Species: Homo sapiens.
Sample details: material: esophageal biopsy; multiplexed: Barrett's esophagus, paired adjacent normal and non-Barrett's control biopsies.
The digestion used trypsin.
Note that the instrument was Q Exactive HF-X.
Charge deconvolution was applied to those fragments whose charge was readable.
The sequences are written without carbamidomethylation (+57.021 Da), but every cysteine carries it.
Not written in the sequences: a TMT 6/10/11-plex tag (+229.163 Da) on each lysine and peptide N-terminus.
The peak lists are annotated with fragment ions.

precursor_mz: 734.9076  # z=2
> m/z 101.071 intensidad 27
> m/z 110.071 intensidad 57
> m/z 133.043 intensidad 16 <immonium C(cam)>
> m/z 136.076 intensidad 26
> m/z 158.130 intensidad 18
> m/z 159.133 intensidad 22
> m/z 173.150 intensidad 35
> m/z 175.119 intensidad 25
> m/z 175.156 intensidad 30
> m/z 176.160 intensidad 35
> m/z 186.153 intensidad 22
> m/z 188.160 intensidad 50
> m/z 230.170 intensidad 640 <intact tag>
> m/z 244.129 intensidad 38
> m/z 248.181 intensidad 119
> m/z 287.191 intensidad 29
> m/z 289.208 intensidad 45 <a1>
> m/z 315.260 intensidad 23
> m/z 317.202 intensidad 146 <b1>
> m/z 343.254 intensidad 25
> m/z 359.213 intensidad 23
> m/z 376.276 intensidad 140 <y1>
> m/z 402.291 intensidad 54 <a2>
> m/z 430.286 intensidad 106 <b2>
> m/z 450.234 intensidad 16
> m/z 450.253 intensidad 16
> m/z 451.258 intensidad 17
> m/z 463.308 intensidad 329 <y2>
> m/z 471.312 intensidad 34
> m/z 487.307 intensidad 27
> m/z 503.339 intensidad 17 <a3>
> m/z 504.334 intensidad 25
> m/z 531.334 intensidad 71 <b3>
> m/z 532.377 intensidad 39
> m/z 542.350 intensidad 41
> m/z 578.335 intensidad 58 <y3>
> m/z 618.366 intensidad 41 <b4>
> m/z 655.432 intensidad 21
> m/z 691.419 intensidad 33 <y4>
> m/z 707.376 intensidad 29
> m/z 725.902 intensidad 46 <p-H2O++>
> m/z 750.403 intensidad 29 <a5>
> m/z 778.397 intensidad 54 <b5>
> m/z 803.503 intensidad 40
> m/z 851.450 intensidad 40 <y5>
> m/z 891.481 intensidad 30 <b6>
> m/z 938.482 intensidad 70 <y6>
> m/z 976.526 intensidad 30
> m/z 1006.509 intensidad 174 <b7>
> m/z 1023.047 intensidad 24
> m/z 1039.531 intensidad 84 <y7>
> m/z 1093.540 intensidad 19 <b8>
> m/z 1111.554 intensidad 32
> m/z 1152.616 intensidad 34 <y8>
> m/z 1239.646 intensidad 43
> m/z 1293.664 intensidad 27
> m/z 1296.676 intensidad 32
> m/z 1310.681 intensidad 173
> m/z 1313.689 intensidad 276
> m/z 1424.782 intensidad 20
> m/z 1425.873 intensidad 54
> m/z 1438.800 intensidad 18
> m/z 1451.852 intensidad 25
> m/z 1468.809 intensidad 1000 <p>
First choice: SLTSCLDSK
Confidence: 0.99
Monoisotopic mass: 1467.8009 Da
Mass error: -0.2 ppm
Matched intensity: 66%
Organism: Homo sapiens
Residues whose order the peaks leave open: none